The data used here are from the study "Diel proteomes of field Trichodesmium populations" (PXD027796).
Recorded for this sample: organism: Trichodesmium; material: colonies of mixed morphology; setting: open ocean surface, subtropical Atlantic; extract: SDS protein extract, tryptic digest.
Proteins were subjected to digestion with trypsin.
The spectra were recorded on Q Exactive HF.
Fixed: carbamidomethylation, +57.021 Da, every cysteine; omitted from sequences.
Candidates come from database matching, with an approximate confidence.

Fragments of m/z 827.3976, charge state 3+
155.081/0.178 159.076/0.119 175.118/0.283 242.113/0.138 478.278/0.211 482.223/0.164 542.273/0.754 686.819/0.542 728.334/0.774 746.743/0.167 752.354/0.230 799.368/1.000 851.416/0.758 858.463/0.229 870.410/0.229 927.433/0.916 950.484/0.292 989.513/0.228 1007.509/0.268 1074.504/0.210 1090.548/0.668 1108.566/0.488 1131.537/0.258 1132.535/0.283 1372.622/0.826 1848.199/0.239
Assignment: LLHNCNVVGTPGSGFGAAGEGYFR
Est. probability: 0.99
Mods: only the fixed ones; Chemical formula: C109H162N32O33S; Calculated mass: 2479.1703 Da; Share of listed intensity explained: 92%; Backbone bonds with an ion: 14 of 23
Peak identities:
y7 799.37
y9 927.43
y14 1372.62
y6 728.33
b7 851.42
y4 542.27
b10-H2O 1090.55
y14++ 686.82
b10 1108.57
b8 950.48
y1 175.12
y11 isotope 1132.54
b9 1007.51
y11 1131.54
b6 752.35
y8 870.41
b9-H2O 989.51
b4 478.28
y10 1074.50
int(PG) 155.08
int(PGS) 242.11
int(GT) 159.08